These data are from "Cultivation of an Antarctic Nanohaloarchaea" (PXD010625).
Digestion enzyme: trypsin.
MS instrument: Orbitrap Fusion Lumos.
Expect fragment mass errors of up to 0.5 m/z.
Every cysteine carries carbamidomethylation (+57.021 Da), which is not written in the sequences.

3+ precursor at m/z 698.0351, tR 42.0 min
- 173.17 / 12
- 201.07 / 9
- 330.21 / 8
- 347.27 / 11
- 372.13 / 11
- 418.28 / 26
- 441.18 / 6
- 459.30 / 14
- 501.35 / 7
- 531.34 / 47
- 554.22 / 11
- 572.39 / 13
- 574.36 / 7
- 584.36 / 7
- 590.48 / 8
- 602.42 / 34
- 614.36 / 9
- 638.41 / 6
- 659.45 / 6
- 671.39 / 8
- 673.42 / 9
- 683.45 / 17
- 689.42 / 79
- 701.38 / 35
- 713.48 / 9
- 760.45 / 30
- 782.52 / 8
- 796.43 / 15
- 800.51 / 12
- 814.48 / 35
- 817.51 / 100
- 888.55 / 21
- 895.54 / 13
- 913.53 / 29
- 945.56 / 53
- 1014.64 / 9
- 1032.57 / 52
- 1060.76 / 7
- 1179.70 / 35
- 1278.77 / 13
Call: SLEELE(me)VVFSGAGASAIATAR
How sure: tentative
Measured neutral mass: 2091.083 Da
Fragment assignments:
- a2+, 173.17
- b2+, 201.07
- y3+, 347.27
- y4+, 418.28
- b4-H2O+, 441.18
- b4+, 459.30
- y5+, 531.34
- b5+, 572.39
- b10++, 574.36
- y6-H2O+, 584.36
- y13++, 590.48
- y6+, 602.42
- b12++, 638.41
- y7-H2O+, 671.39
- y7+, 689.42
- y8+, 760.45
- b7-H2O+, 796.43
- y9-NH3+, 800.51
- b7+, 814.48
- y9+, 817.51
- y10+, 888.55
- b8-H2O+, 895.54
- b8+, 913.53
- y11+, 945.56
- y12-H2O+, 1014.64
- y12+, 1032.57
- b9+, 1060.76
- y13+, 1179.70
- y14+, 1278.77